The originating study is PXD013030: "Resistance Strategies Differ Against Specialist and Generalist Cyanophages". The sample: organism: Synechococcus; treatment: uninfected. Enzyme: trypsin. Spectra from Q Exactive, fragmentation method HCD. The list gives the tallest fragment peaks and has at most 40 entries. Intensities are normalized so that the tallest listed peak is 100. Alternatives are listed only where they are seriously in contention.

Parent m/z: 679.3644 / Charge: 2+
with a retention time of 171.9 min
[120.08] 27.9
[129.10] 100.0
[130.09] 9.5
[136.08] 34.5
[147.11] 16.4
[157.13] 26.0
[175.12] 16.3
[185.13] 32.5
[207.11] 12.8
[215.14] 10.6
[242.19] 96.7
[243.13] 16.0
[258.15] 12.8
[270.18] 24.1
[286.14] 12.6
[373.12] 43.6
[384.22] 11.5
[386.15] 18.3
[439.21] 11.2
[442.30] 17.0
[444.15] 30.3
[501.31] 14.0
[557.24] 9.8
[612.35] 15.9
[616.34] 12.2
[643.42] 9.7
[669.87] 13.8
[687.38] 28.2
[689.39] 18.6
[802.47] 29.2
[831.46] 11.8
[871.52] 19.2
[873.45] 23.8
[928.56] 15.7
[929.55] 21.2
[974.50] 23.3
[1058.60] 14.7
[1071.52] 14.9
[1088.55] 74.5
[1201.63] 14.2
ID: [Carbamidomethyl]-VLNTWADVLNR 75%
Measured neutral mass: 1356.714 Da
Explained peaks:
[120.08] 27.9 ?
[129.10] 100.0 a(1)
[130.09] 9.5 ?
[136.08] 34.5 ?
[147.11] 16.4 ?
[157.13] 26.0 ?
[175.12] 16.3 y(1)
[185.13] 32.5 ?
[207.11] 12.8 ?
[215.14] 10.6 ?
[242.19] 96.7 a(2)
[243.13] 16.0 ?
[258.15] 12.8 ?
[270.18] 24.1 b(2)
[286.14] 12.6 int. ADV
[373.12] 43.6 ?
[384.22] 11.5 b(3)
[386.15] 18.3 ?
[439.21] 11.2 ?
[442.30] 17.0 ?
[444.15] 30.3 ?
[501.31] 14.0 y(4)
[557.24] 9.8 ?
[612.35] 15.9 ?
[616.34] 12.2 y(5)
[643.42] 9.7 ?
[669.87] 13.8 ?
[687.38] 28.2 y(6)
[689.39] 18.6 ?
[802.47] 29.2 ?
[831.46] 11.8 ?
[871.52] 19.2 ?
[873.45] 23.8 y(7)
[928.56] 15.7 ?
[929.55] 21.2 ?
[974.50] 23.3 y(8)
[1058.60] 14.7 ?
[1071.52] 14.9 y(9)-NH3
[1088.55] 74.5 y(9)
[1201.63] 14.2 y(10)